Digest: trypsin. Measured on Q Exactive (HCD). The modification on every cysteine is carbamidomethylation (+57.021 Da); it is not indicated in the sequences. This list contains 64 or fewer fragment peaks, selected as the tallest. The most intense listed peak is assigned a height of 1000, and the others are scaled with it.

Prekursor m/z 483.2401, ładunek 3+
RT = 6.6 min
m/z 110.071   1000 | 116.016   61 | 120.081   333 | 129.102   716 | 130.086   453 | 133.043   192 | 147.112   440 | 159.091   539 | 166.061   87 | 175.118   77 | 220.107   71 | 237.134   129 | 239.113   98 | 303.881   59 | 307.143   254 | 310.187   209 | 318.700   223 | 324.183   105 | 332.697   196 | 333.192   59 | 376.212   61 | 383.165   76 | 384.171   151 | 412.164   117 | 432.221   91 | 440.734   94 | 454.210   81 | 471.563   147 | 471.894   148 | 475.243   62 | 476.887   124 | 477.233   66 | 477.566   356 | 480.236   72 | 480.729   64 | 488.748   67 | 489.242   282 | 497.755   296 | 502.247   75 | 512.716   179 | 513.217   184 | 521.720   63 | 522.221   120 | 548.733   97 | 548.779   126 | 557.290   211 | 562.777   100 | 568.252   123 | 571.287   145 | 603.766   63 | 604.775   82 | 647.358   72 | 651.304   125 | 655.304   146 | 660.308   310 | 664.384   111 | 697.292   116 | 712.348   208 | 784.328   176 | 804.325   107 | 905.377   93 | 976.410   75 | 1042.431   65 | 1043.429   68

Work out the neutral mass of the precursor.
The value is 1446.698 Da, the product of (m/z − 1.00728) and 3.

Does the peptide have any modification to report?
No, none to report.

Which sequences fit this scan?
KLREHSENFCK
P(correct): 99%

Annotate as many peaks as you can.
immonium H: 110.071
y1-H2O: 129.102
y1-NH3: 130.086
y1: 147.112
parent-NH3^3: 477.566
immonium F: 120.081
y10^2: 660.308
b8^2: 497.755
b8-NH3^2: 489.242
y2: 307.143
b5^2: 332.697
immonium C(cam): 133.043
y6: 784.328
b9^2: 571.287
b10^2: 651.304
y4: 568.252
y5: 697.292
b5: 664.384
b5-NH3^2: 324.183
b9-NH3^2: 562.777
b7^2: 440.734
b7-NH3^2: 432.221
y3: 454.210
b5-NH3: 647.358
b8-H2O^2: 488.748
parent-H2O^3: 477.233
y9^2: 603.766
b6^2: 376.212

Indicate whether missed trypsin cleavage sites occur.
Missed sites: 2, after K1 and R3.

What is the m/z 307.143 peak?
m/z 307.143 represents y2, namely the last 2 residues (CK), charge 1+.

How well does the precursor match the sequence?
Compared with the calculated m/z (483.2419), the error amounts to -3.7 ppm.